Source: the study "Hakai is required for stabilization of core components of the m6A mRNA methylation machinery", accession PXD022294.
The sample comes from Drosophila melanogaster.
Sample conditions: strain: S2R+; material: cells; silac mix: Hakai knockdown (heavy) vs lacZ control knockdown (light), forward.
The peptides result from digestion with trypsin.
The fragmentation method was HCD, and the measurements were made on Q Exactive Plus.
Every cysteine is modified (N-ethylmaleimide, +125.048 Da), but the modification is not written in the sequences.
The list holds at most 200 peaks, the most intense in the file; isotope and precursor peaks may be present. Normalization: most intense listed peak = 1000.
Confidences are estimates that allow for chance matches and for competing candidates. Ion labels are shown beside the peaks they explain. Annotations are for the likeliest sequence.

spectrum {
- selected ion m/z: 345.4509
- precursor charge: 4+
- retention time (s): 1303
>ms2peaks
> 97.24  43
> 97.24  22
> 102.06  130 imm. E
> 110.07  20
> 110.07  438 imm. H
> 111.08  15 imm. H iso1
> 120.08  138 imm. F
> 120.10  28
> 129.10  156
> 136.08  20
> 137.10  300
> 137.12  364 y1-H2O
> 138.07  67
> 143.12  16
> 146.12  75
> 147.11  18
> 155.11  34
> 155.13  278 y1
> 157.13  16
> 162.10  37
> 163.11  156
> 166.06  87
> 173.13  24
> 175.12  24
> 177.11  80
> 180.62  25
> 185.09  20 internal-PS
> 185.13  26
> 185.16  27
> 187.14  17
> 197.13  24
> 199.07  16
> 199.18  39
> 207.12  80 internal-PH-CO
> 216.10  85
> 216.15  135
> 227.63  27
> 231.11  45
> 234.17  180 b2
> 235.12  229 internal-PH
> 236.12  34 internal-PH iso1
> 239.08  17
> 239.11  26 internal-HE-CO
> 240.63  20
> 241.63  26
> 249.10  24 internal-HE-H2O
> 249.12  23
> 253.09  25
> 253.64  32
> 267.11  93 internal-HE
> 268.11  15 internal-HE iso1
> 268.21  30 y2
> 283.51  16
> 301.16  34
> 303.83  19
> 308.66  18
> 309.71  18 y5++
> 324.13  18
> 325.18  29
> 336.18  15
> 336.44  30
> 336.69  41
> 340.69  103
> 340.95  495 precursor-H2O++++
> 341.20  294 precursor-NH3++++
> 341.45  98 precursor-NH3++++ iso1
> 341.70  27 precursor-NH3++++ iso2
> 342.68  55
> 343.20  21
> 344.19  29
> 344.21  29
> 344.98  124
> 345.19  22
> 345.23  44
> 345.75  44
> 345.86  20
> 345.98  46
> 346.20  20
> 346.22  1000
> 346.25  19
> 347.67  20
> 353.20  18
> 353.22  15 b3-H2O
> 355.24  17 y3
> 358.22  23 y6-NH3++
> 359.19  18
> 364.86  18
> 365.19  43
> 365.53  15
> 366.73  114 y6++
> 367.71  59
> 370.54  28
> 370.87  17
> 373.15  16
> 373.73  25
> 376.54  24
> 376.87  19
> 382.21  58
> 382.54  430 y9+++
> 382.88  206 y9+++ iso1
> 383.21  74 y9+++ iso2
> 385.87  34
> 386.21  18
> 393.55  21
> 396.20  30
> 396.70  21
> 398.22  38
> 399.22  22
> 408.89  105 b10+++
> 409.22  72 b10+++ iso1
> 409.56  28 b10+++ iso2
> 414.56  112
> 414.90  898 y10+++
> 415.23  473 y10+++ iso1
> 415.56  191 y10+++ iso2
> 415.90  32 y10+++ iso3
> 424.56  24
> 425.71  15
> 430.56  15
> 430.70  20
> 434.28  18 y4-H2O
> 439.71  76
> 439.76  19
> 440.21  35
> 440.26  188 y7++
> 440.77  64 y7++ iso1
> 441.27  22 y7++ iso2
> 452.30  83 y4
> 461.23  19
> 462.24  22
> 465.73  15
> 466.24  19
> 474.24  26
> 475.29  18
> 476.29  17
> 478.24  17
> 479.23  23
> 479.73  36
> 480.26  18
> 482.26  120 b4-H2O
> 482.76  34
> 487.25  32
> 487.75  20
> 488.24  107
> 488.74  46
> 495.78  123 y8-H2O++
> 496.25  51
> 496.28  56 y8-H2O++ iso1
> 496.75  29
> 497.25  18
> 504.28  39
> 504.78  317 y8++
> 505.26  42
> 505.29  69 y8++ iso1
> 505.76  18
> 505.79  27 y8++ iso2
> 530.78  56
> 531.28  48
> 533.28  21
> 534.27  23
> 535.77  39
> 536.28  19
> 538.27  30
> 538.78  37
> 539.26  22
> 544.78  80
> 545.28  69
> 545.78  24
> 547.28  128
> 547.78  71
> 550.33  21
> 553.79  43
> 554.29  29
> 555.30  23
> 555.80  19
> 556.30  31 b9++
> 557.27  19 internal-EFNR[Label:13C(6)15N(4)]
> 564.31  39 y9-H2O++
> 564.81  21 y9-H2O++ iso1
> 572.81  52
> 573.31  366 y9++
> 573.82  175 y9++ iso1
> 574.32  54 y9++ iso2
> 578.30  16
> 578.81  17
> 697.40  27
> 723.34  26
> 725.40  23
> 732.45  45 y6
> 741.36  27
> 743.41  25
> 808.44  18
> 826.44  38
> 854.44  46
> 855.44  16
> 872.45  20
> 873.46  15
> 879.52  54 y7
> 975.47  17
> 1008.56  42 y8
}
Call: K[Label:13C(6)15N(2)]PHEFNR[Label:13C(6)15N(4)]PSLK[Label:13C(6)15N(2)]
Certainty: very high
Error: +1.3 ppm
Share of listed intensity explained: 55%
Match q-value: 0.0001
Protein's organism: Drosophila melanogaster